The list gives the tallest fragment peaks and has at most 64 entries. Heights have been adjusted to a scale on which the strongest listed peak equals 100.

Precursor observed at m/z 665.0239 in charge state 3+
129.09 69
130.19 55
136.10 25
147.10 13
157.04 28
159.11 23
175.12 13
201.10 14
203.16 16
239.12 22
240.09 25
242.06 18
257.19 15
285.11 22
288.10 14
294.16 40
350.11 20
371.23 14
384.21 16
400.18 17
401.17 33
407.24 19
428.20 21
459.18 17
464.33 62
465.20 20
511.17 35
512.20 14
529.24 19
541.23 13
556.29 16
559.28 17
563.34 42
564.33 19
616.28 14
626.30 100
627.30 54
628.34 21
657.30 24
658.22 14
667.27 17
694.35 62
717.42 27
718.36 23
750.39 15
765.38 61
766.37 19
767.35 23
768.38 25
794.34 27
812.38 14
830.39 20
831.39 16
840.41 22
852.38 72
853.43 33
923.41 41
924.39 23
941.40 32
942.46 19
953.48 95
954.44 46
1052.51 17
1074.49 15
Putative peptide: GVQKPGSWTVTSAMVGLFK (confident, 99%)
Calculated mass: 1992.0503 Da
Explained intensity: 49%
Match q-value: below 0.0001
Organism: Trichodesmium erythraeum
Peak assignments: 129.09 [a2 or y1-H2O], 147.10 [y1], 157.04 [b2], 159.11 [imm(W)], 257.19 [a3], 285.11 [b3], 294.16 [y2], 407.24 [y3], 464.33 [y4], 465.20 [y4 iso1], 563.34 [y5], 564.33 [y5 iso1], 694.35 [y6], 765.38 [y7], 766.37 [y7 iso1], 794.34 [b16(2+)], 812.38 [a8], 840.41 [b8], 852.38 [y8], 853.43 [y8 iso1], 941.40 [b9], 942.46 [b9 iso1], 953.48 [y9], 954.44 [y9 iso1], 1052.51 [y10]

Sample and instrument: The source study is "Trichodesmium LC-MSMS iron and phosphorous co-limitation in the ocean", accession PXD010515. Derived from Trichodesmium erythraeum IMS101. Enzyme used for proteolysis: trypsin. The mass spectrometer was Orbitrap Fusion. Fragment masses are of low resolution, good to about 0.5 m/z.